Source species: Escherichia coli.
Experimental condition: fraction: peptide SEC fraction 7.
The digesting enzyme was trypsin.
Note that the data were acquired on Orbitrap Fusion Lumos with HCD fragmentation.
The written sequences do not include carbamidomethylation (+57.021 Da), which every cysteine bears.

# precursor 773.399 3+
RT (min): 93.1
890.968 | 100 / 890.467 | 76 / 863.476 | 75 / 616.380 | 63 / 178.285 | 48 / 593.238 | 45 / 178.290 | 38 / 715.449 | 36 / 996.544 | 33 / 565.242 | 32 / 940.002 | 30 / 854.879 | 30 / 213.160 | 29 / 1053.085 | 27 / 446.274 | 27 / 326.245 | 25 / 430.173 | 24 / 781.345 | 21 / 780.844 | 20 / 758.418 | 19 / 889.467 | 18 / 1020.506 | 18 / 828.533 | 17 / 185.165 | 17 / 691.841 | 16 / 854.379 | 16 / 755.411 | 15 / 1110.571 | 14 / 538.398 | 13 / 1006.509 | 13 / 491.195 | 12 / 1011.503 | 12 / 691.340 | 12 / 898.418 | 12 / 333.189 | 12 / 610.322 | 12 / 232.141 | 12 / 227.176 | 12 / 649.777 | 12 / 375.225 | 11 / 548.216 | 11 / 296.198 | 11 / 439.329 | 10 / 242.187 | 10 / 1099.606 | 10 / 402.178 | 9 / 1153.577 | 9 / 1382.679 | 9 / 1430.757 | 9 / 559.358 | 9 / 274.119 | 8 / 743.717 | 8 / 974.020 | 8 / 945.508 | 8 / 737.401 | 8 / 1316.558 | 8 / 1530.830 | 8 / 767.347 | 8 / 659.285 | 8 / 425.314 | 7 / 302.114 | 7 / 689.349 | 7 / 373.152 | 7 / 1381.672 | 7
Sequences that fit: {"N(-17.03)GFAGYPVVTEENELVGIITGR": "fair, 70%", "other": "speculative, 30%"}
Observed mass: 2317.175 Da
Fragment matches: 232.141 y(2)+, 274.119 a(3)+, 296.198 internal PVV, 302.114 b(3)+, 333.189 y(3)+, 373.152 b(4)+, 402.178 a(5)+, 430.173 b(5)+, 446.274 y(4)+, 559.358 y(5)+, 565.242 a(6)+, 593.238 b(6)+, 616.380 y(6)+, 715.449 y(7)+, 828.533 y(8)+, 863.476 y(16)++, 1430.757 y(13)+